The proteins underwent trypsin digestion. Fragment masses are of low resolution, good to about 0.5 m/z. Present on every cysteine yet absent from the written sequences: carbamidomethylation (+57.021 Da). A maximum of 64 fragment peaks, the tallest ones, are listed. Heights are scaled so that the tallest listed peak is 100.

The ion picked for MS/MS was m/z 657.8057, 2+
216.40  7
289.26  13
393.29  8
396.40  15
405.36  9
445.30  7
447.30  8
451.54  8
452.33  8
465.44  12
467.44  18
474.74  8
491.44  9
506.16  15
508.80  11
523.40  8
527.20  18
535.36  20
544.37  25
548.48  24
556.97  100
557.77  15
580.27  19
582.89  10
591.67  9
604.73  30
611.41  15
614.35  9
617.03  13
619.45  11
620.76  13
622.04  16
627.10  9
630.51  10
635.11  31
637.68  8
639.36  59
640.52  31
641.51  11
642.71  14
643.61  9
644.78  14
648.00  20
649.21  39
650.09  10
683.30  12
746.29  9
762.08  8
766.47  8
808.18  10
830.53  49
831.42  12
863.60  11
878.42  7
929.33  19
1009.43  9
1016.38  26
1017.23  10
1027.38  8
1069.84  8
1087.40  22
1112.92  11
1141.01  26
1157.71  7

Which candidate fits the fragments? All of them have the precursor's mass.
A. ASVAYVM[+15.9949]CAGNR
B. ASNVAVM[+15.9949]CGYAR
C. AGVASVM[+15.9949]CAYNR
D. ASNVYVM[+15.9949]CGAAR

C fits best. Totals of matched b and y ions: 3 for A, 2 for B, 13 for C and 3 for D.

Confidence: 0.99
What each peak is:
830.53 y6
649.21 p-H2O²⁺
1016.38 y8
544.37 y9²⁺
1087.40 y9
929.33 y7
506.16 y4-NH3
289.26 y2
465.44 y7²⁺
831.42 y6+i
683.30 y5
508.80 y8²⁺
1017.23 y8+i
614.35 b7-H2O
523.40 y4
452.33 y3